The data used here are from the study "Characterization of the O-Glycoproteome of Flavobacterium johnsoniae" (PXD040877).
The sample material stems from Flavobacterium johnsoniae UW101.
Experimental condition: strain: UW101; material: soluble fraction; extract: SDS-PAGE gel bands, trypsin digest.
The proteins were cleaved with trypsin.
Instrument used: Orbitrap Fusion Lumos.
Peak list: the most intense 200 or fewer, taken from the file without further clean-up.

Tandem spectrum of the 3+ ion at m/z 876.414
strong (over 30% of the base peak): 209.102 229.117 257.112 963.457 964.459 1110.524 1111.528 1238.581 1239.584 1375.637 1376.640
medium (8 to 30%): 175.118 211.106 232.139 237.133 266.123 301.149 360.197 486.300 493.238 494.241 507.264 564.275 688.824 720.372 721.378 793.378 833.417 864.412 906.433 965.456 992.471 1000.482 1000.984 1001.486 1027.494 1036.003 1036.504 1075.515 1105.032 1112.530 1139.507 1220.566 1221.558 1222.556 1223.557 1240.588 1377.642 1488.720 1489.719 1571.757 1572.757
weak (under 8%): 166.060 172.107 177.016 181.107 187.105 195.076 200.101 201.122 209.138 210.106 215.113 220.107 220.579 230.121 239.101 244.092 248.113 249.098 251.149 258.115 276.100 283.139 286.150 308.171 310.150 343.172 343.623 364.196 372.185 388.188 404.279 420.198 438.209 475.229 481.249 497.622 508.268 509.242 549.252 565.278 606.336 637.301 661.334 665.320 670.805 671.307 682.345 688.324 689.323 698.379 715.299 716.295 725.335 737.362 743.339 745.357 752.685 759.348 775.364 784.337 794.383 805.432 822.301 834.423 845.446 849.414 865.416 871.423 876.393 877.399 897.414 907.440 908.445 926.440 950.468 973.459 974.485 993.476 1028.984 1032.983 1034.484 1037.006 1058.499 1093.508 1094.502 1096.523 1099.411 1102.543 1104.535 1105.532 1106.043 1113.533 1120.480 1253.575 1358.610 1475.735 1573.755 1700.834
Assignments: 172.11: int(QA-CO) | 175.12: y(1) | 181.11: int(HA-CO) | 200.10: int(QA) | 209.10: int(HA) | 209.14: int(VH-CO) | 210.11: int(HA) 13C | 215.11: y(2)-NH3 | 229.12: a(2) | 230.12: a(2) 13C | 232.14: y(2) | 237.13: int(VH) | 239.10: b(2)-H2O | 244.09: int(EN) | 251.15: int(LH) | 257.11: b(2) | 258.12: b(2) 13C | 266.12: int(HQ) | 276.10: int(QM(ox)) | 283.14: int(ATQ-H2O) | 301.15: int(ATQ) | 308.17: int(VHA) | 310.15: int(HAT) | 343.17: y(3)-NH3 | 360.20: y(3) | 372.19: int(ATQA) | 388.19: b(7)-H2O^2 | 438.21: int(HATQ) | 475.23: b(4)-H2O | 493.24: b(4) | 494.24: b(4) 13C | 507.26: y(4) | 508.27: y(4) 13C | 564.28: b(5) | 565.28: b(5) 13C | 606.34: y(5) | 665.32: b(6) | 688.32: y(12)^2 | 720.37: y(6) | 721.38: y(6) 13C | 759.35: b(13)^2 | 775.36: b(7)-H2O | 793.38: b(7) | 794.38: b(7) 13C | 849.41: y(7) | 864.41: b(8) | 865.42: b(8) 13C | 906.43: y(8) | 907.44: y(8) 13C | 908.45: y(8) 13C2 | 963.46: y(9) | 964.46: y(9) 13C | 965.46: y(9) 13C2 | 992.47: b(9) | 993.48: b(9) 13C | 1075.52: b(10)-CH4SO | 1093.51: y(10)-NH3 | 1094.50: y(10)-NH3 13C | 1110.52: y(10) | 1111.53: y(10) 13C | 1112.53: y(10) 13C2 | 1113.53: y(10) 13C3 | 1139.51: b(10) | 1220.57: y(11)-H2O | 1221.56: y(11)-NH3 | 1222.56: y(11)-NH3 13C | 1223.56: y(11)-NH3 13C2 | 1238.58: y(11) | 1239.58: y(11) 13C | 1240.59: y(11) 13C2 | 1358.61: y(12)-NH3 | 1375.64: y(12) | 1376.64: y(12) 13C | 1377.64: y(12) 13C2 | 1488.72: y(13) | 1489.72: y(13) 13C | 1571.76: y(14)-CH4SO | 1572.76: y(14)-CH4SO 13C | 1573.76: y(14)-CH4SO 13C2
Possible sequences:
- (ac)-DVVHATQAQM(ox)LHQFGGENVFQGR [probable]
PTMs: acetylation on the N-terminus and oxidation on M10; Calculated monoisotopic mass: 2626.2347 Da; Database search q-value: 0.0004; Organism: Flavobacterium johnsoniae; Order not fixed by the main ion series: D1-V2, V3-H4